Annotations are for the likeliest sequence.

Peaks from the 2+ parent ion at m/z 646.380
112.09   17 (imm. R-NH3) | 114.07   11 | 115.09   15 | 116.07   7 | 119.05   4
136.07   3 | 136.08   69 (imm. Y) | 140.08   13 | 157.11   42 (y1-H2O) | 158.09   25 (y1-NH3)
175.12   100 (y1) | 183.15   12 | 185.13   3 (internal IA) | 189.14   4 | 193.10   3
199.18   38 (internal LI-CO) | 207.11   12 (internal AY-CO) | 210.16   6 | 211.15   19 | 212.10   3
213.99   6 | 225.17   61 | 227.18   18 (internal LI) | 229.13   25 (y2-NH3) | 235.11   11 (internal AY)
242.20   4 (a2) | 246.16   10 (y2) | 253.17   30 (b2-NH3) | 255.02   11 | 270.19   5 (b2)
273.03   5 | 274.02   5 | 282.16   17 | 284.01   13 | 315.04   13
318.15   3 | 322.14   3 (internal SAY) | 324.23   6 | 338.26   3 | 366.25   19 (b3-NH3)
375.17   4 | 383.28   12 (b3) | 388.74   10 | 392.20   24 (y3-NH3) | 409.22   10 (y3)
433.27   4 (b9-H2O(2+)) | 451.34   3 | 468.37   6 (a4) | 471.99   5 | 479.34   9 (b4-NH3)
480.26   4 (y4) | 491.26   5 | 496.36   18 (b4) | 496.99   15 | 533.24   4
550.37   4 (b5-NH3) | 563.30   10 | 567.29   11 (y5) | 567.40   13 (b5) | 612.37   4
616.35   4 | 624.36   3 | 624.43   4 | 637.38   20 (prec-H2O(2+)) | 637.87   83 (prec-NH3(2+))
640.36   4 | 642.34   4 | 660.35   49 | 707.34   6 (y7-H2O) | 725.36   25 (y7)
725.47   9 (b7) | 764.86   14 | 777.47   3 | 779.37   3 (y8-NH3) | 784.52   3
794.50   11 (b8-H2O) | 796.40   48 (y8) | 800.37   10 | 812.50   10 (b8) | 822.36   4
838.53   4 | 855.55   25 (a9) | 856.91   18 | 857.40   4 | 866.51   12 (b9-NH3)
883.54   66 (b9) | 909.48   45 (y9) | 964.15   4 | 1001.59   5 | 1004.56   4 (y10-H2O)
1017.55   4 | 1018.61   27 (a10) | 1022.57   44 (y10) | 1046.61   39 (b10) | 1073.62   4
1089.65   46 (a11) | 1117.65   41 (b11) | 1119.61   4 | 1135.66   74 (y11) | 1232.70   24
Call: RLIIAGTSAYAR
How sure: near certain, 99%
Competing matches: none found
Modifications: none | Theoretical neutral mass: 1290.7408 Da | Intensity explained: 71% | From protein: Serine hydroxymethyltransferase, mitochondrial (SHMT2, P34897) | Position in protein: 219-230 | Precursor neutral mass: 1290.745 Da | Residues whose order the peaks leave open: G6-T7

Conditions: The sample material stems from Homo sapiens. MS2 fragmentation method: HCD.